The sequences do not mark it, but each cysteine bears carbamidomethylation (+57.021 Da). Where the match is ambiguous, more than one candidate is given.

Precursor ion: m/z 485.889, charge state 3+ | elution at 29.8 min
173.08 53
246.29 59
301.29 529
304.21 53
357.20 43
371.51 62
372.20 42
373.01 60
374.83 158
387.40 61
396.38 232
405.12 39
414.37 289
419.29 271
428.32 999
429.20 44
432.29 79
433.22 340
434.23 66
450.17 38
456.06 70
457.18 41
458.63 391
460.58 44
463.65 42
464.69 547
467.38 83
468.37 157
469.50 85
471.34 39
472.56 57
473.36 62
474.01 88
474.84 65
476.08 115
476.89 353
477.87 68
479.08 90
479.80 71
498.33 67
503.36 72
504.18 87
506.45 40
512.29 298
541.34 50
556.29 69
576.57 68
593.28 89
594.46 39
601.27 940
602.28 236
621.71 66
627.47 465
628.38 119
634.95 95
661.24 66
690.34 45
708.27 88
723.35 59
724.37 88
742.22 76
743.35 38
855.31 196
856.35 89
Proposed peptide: GGEHVIDM[Oxidation]PAEER
P(correct): 0.99
Other candidates: none
Modified residues: oxidation on M8 | Calculated monoisotopic mass: 1454.6460 Da | Explained intensity: 52% | Bonds covered: 6 of 12 | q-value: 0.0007
Peak labels:
  301.29 y5++
  304.21 y2
  374.83 y6++
  419.29 b8-H2O++
  428.32 b8++
  432.29 y7++
  433.22 y3
  434.23 y3 isotope
  476.89 b9++
  504.18 y4
  512.29 b10++
  593.28 b6
  594.46 b6 isotope
  601.27 y5
  602.28 y5 isotope
  690.34 b7-H2O
  708.27 b7
  855.31 b8
  856.35 b8 isotope

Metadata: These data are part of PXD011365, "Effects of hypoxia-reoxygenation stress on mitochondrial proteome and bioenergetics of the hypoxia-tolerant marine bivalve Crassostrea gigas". Sample from Magallana gigas. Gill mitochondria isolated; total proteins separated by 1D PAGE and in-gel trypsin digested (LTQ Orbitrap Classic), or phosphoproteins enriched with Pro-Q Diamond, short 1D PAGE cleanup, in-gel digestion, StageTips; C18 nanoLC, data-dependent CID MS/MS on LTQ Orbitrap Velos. Experimental condition: material: gill mitochondria; extract: phosphoprotein-enriched mitochondrial proteins. Enzyme used for proteolysis: trypsin. Fragment ions were generated by CID. Low-resolution MS/MS; allow 0.5 m/z on fragment masses.